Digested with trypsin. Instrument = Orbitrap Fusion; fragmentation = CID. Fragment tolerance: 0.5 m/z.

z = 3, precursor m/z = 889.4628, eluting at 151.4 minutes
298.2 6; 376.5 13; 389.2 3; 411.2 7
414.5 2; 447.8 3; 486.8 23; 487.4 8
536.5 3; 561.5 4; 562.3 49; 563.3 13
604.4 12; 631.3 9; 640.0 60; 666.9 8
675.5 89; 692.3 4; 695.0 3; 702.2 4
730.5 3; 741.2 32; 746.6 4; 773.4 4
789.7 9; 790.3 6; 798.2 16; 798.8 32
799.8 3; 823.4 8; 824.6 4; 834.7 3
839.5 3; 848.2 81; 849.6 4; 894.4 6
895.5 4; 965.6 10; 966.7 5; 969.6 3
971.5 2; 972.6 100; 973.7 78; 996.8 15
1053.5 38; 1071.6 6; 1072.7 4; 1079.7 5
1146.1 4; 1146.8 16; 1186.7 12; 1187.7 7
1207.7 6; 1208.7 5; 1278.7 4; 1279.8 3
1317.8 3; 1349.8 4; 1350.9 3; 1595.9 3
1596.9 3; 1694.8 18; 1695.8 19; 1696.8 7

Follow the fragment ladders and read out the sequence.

The precursor appears at m/z 889.4628 with charge 3+; its neutral mass is 2665.367 Da.

For the y series, read from the C-terminus and start from water plus a proton (19.018):
y1 376.5: +357.5 = K(+229.16)
y2 562.3: +185.8 = W
y4 746.6: +184.3 = a mass that would fit A + L/I, or P + S
y6 972.6: +226.0 = a mass that would fit E + P, or L/I + L/I
y7 1071.6: +99.0 = V
y8 1186.7: +115.1 = D
y9 1317.8: +131.1 = M
The whole peptide (MH+) lies 1348.6 above the last y ion, matching a gap, left open

The b-ion series, read from the N-terminus, with a start of 1.007 (one proton):
b2 414.5: +413.5 = a mass that would fit A + L/I, or P + S, after taking off the terminal +229.16
b4 692.3: +277.8 = a mass that would fit D + Y, or F + M, or M + M(+15.99)
b5 823.4: +131.1 = M
b6 894.4: +71.0 = A
b7 965.6: +71.2 = A
b8 1079.7: +114.1 = N
b9 1207.7: +128.0 = Q
b10 1278.7: +71.0 = A
b11 1349.8: +71.1 = A
b13 1595.9: +246.1 = a mass that would fit D + M, or F + V, or M(+15.99) + V
b14 1694.8: +98.9 = V

Sequence with mass gaps: <413.5><277.8>MAANQAAMDV<226.0><184.3>WK[TMT6plex].

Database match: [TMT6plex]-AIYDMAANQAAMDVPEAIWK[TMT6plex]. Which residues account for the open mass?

The gap of 413.5 is [TMT6plex]-AI, calculated 413.284.
The gap of 277.8 is YD, calculated 278.090.
The gap of 226.0 is PE, calculated 226.095.
The gap of 184.3 is AI, calculated 184.121.
Calculated mass 2665.365 Da; observed 2665.367 Da.

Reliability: almost certain, 99%
Assigned peaks:
* 376.5 = y(1)+
* 562.3 = y(2)+
* 746.6 = y(4)+
* 972.6 = y(6)+
* 486.8 = y(6)++
* 1071.6 = y(7)+
* 536.5 = y(7)++
* 1186.7 = y(8)+
* 1317.8 = y(9)+
* 695.0 = y(10)++
* 730.5 = y(11)++
* 414.5 = b(2)+
* 692.3 = b(4)+
* 823.4 = b(5)+
* 894.4 = b(6)+
* 965.6 = b(7)+
* 1079.7 = b(8)+
* 1207.7 = b(9)+
* 604.4 = b(9)++
* 1278.7 = b(10)+
* 640.0 = b(10)++
* 1349.8 = b(11)+
* 741.2 = b(12)++
* 1595.9 = b(13)+
* 798.8 = b(13)++
* 1694.8 = b(14)+
* 848.2 = b(14)++
* 996.8 = b(17)++
* 1053.5 = b(18)++
* 1146.1 = b(19)++
* 789.7 = b(13)-H2O++
* 631.3 = b(10)-H2O++ or b(10)-NH3++
* 675.5 = y(3)+ or b(11)++
* 563.3 = y(2)+ 13C
* 966.7 = b(7)+ 13C
* 973.7 = y(6)+ 13C
* 1072.7 = y(7)+ 13C
* 1187.7 = y(8)+ 13C
* 1208.7 = b(9)+ 13C
* 1279.8 = b(10)+ 13C
* 1350.9 = b(11)+ 13C
* 1596.9 = b(13)+ 13C
* 1695.8 = b(14)+ 13C